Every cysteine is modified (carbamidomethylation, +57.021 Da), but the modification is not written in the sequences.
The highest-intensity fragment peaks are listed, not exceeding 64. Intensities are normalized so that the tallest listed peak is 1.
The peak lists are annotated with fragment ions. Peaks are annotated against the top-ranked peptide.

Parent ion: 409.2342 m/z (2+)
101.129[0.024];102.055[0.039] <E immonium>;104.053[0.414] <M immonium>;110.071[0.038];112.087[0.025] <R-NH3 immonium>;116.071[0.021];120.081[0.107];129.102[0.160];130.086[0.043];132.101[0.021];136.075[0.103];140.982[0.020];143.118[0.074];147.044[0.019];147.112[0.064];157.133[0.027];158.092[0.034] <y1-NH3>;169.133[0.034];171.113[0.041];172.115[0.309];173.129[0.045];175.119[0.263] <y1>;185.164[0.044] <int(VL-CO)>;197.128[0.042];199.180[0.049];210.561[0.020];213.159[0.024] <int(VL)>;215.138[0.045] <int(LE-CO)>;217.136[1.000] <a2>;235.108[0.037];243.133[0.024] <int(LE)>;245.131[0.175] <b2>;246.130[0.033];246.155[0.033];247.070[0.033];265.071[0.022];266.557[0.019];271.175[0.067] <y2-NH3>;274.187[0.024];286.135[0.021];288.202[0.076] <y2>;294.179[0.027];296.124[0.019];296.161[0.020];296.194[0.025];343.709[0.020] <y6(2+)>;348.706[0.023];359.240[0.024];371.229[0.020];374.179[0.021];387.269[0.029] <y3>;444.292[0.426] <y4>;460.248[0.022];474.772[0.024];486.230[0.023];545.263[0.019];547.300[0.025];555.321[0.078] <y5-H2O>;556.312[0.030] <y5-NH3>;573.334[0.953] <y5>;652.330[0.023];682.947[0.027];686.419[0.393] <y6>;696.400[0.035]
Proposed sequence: MLEGVLR, probability 99%
Calculated monoisotopic mass: 816.4528 Da
Precursor mass error: +1.3 ppm
Explained intensity: 69%
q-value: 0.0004
Neutral mass: 816.454 Da
Order not shown by the fragments: none

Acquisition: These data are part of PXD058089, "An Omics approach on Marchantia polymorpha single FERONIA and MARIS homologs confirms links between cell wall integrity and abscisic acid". The sample was sourced from Marchantia polymorpha. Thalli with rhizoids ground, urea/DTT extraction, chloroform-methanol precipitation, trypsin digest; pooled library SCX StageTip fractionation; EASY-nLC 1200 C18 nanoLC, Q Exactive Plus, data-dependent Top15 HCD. The digestion used trypsin. The instrument in this experiment was Q Exactive Plus; ions were fragmented by HCD.